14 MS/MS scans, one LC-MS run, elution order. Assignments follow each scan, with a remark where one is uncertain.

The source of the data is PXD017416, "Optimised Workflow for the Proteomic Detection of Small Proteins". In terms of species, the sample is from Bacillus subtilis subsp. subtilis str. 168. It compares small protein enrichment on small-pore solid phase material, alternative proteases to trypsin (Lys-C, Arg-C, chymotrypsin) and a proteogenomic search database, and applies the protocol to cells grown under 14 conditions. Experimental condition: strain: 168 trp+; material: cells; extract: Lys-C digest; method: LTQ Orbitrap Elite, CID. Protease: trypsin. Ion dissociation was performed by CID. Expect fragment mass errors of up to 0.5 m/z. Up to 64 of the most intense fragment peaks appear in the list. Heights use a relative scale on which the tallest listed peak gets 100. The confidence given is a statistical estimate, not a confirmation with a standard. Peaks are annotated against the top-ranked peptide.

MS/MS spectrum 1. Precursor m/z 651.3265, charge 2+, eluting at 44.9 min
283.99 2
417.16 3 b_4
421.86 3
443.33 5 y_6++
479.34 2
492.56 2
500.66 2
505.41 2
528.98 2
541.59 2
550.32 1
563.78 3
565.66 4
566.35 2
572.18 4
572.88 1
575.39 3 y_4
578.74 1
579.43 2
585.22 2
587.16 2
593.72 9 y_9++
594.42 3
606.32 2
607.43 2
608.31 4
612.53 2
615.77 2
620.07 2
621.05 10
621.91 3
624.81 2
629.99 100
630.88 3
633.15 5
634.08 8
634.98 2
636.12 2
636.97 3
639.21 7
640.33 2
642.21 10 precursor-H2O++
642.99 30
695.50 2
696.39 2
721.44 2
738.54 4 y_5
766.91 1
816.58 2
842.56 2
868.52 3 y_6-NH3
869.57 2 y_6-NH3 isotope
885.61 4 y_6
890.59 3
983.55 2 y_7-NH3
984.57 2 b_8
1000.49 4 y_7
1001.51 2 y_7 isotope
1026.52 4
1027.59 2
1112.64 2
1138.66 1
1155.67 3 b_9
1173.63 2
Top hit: DSVDFYTRK[Carbamyl]K (prob. 0.85)

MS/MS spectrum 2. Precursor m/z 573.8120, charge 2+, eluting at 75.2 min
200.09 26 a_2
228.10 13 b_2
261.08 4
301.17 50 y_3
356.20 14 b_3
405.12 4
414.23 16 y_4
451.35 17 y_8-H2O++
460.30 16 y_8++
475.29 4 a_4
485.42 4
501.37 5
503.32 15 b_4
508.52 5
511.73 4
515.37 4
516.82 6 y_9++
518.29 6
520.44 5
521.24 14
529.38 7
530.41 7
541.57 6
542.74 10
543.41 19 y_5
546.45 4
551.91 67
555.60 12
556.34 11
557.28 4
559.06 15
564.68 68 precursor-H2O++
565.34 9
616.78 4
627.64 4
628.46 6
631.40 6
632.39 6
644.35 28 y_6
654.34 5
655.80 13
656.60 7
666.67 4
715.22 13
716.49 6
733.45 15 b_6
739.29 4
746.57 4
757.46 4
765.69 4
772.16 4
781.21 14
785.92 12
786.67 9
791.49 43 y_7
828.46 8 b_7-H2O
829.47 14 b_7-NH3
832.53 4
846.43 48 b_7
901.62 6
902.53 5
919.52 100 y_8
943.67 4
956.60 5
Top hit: [Carbamidomethyl]-GLQFTELPGK (prob. 0.65)

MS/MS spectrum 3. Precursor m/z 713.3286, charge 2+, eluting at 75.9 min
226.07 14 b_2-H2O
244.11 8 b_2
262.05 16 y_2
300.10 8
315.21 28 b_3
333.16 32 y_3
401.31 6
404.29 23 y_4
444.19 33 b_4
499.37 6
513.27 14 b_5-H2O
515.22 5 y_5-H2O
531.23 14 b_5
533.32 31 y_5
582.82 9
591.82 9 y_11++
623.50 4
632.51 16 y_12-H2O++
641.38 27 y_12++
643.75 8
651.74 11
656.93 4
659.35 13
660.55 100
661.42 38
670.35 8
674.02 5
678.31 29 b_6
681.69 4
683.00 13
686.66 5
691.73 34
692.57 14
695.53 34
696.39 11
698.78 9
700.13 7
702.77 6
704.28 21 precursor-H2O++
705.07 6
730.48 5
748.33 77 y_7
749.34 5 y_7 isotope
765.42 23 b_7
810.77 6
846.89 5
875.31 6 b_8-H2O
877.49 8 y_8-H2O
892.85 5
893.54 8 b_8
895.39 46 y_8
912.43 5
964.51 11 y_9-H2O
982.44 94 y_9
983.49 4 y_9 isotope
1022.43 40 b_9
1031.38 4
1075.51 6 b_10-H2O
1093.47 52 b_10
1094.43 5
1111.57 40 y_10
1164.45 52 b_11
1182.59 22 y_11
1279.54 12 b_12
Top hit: [Carbamyl]-TVAESFSQEAADK (prob. 0.90)

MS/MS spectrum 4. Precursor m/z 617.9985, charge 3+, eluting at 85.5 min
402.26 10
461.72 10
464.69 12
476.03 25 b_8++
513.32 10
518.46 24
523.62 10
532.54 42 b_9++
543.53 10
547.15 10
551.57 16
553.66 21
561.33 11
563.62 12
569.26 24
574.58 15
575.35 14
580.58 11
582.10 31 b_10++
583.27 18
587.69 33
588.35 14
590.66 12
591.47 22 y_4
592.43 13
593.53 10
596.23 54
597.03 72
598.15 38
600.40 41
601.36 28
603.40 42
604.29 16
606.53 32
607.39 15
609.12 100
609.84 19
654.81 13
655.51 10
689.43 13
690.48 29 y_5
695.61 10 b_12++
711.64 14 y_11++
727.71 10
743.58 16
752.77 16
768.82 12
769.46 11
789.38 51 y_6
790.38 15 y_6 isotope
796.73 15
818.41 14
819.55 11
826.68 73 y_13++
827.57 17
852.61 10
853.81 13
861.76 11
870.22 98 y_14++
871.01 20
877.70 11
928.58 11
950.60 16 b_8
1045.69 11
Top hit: ISDDIIRHIVVKE[Carbamidomethyl]EE (prob. 0.30); else ISDDIIRHIVVKEE[Carbamidomethyl]E (prob. 0.25); else ISDDIIRHIVVKEEE[Carbamidomethyl] (prob. 0.10); else ISDDIIRHIVVK[Carbamidomethyl]EEE (prob. 0.05)
These differ only in where the modification sits.

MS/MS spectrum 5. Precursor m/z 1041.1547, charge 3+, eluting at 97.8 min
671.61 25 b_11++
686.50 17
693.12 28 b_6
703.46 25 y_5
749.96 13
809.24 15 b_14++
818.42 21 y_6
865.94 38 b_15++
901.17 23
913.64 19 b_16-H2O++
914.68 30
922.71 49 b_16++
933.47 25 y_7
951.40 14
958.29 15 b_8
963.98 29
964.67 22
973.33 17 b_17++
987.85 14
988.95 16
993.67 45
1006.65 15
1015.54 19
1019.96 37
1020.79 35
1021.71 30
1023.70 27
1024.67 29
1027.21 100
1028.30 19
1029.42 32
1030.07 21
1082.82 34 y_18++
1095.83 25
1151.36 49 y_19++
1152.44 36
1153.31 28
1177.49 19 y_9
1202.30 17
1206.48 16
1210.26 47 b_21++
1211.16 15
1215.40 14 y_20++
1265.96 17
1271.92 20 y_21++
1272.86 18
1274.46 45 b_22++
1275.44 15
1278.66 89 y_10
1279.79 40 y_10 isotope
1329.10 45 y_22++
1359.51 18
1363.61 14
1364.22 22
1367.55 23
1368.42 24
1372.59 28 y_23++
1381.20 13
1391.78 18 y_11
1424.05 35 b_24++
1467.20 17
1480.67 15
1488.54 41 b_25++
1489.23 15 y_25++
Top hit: [Carbamyl]-TAYSNLQHRLNSSTNLTEDDDQWLEK (prob. 0.85)

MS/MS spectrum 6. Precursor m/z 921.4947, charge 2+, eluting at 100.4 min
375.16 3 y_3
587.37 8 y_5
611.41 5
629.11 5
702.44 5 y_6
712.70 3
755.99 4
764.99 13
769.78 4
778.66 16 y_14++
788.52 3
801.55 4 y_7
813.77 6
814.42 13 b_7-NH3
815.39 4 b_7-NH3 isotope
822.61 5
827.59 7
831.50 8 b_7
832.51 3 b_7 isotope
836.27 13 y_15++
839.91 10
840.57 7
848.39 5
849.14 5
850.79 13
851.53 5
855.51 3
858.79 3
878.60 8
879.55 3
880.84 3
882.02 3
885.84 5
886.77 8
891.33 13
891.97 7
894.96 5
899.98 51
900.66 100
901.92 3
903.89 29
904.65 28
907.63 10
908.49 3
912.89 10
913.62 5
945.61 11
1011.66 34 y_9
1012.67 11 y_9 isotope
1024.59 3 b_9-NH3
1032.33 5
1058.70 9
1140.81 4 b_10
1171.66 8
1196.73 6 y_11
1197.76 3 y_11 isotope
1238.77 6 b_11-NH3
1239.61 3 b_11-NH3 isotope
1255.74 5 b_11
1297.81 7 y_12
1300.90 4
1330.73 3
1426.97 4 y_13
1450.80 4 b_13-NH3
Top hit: K[Carbamyl]DEETGKPLVDVILDK (prob. 0.45); else [Carbamyl]-KDEETGKPLVDVILDK (prob. 0.45)
These differ only in where the modification sits.

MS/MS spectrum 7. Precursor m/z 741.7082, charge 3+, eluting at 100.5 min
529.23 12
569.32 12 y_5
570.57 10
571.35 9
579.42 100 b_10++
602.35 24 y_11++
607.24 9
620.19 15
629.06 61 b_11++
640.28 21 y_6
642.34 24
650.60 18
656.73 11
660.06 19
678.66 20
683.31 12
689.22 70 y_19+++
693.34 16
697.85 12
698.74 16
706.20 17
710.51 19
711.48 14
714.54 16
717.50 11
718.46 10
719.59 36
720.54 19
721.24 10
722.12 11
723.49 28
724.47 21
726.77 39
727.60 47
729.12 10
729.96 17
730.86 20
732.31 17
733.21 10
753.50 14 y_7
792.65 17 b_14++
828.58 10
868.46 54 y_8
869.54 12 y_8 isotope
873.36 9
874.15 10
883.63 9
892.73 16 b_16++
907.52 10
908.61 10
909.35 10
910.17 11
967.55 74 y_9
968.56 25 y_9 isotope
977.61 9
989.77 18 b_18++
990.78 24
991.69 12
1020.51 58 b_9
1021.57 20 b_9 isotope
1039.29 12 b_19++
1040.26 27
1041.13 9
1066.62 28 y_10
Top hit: [Carbamyl]-DGTGVRDYIHVVDLAEGHVK (prob. 0.50)

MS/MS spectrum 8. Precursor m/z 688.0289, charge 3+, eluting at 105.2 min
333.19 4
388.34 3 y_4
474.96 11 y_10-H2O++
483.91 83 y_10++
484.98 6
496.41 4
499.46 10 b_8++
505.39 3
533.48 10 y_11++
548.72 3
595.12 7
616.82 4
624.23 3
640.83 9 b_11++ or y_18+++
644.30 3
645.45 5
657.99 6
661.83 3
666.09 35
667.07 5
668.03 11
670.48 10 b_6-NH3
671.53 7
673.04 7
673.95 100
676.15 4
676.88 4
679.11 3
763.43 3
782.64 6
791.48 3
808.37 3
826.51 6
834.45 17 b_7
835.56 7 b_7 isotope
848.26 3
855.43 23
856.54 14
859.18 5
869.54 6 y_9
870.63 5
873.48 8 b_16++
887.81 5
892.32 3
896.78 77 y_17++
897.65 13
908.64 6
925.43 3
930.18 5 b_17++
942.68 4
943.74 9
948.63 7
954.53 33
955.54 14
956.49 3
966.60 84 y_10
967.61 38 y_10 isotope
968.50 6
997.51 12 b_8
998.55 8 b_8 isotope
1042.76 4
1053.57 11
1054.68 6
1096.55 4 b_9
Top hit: [Carbamyl]-VKPGDFFYVPSGTVHAIGK (prob. 0.80); else VK[Carbamyl]PGDFFYVPSGTVHAIGK (prob. 0.05)
These differ only in where the modification sits.

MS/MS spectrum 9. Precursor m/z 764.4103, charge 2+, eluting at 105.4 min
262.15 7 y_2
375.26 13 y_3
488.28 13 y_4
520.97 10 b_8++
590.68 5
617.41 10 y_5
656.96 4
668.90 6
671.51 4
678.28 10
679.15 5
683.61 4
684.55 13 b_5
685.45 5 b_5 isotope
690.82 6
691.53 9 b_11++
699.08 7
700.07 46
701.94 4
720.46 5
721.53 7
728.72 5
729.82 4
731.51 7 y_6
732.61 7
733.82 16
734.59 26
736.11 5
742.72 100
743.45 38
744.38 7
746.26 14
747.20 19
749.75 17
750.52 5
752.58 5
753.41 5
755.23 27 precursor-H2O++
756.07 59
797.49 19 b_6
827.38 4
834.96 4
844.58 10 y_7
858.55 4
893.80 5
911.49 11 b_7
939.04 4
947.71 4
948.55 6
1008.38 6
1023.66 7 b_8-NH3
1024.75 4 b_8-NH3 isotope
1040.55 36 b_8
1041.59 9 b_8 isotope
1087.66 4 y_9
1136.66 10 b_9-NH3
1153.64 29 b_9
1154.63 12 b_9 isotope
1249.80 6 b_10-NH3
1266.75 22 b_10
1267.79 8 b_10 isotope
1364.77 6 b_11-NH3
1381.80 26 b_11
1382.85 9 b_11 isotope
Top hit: [Carbamyl]-QIRNEINEILDK (prob. 0.80)

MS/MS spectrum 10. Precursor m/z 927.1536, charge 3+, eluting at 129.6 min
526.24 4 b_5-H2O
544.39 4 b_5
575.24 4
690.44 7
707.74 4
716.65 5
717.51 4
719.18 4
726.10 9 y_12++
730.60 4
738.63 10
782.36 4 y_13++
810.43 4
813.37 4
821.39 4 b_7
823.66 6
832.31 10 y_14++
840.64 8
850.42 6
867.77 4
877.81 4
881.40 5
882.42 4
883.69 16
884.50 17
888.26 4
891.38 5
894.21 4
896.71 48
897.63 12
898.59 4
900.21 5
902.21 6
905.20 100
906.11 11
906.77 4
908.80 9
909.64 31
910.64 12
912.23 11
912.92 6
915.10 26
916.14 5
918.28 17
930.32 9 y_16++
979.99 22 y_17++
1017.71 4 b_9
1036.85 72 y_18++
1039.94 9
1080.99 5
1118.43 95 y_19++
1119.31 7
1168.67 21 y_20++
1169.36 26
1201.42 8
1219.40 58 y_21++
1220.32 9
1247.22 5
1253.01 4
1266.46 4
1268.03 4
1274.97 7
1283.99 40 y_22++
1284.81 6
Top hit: VLETTYNVPVVLWDERLTTMAAEK picked at isotope +1 (prob. 0.99)

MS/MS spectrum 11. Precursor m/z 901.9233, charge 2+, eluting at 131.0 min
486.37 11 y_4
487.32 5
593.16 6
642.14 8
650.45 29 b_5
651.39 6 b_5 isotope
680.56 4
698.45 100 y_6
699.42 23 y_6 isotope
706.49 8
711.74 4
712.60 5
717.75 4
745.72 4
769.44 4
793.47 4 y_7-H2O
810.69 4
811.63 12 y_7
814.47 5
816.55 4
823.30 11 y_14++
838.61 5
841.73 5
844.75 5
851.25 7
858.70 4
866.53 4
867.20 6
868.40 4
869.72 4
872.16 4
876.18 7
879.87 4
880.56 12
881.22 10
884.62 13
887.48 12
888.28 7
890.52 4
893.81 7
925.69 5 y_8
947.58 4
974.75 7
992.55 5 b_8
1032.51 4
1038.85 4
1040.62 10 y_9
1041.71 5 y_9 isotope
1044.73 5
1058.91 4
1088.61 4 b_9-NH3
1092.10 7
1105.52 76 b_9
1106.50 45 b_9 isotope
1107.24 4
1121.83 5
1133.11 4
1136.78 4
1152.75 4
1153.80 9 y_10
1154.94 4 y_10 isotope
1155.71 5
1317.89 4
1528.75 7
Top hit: [Carbamyl]-DAEQYLDNIPDPIEK (prob. 0.90)

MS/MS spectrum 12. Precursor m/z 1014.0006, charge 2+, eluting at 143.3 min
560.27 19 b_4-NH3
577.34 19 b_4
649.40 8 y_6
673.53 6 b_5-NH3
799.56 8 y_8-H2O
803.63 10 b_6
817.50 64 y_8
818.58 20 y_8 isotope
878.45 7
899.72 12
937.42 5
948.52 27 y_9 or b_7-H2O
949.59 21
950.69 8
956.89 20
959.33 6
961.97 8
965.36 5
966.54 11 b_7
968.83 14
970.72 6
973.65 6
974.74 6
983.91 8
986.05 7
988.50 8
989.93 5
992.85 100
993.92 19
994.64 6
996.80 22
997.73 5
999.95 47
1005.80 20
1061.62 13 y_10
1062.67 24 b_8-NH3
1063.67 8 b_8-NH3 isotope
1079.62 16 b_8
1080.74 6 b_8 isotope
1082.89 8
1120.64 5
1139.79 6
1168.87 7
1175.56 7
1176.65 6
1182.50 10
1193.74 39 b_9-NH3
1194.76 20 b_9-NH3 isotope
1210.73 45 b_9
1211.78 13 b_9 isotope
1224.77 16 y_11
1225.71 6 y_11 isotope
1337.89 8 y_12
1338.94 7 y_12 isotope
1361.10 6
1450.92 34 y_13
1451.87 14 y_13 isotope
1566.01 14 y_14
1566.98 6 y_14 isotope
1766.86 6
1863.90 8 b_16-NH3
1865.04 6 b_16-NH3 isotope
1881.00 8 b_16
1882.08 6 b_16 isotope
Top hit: [Carbamyl]-RFDDLLYLMPAAQTSDK (prob. 0.85)

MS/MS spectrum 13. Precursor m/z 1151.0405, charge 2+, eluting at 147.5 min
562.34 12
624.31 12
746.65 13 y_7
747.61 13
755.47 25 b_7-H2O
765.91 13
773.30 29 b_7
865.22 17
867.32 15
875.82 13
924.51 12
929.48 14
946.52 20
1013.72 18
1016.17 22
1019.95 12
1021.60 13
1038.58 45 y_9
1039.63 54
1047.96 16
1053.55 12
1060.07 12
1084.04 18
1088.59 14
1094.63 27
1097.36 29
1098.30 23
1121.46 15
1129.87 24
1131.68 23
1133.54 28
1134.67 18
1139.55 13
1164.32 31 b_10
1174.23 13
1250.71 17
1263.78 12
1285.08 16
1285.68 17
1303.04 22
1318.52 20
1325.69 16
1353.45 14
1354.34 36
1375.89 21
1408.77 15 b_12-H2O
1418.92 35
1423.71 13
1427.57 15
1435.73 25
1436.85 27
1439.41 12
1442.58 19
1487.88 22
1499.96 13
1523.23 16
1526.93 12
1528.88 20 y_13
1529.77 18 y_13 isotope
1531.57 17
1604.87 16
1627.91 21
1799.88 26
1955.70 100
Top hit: [Carbamyl]-AIDESTIDEFVYENEGVSLK (prob. 0.35)

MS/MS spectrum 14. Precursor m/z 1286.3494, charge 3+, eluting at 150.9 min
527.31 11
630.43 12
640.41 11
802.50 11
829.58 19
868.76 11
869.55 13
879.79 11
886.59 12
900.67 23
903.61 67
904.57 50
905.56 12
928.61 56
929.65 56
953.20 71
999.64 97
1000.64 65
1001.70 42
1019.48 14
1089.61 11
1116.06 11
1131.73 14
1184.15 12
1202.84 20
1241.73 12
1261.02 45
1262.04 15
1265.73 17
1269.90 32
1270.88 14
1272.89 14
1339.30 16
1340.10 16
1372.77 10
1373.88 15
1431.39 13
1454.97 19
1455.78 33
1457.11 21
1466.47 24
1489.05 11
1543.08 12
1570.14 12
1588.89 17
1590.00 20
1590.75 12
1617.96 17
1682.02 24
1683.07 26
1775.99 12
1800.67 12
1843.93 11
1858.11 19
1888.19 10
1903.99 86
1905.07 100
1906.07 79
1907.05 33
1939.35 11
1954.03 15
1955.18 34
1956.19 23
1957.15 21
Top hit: unassigned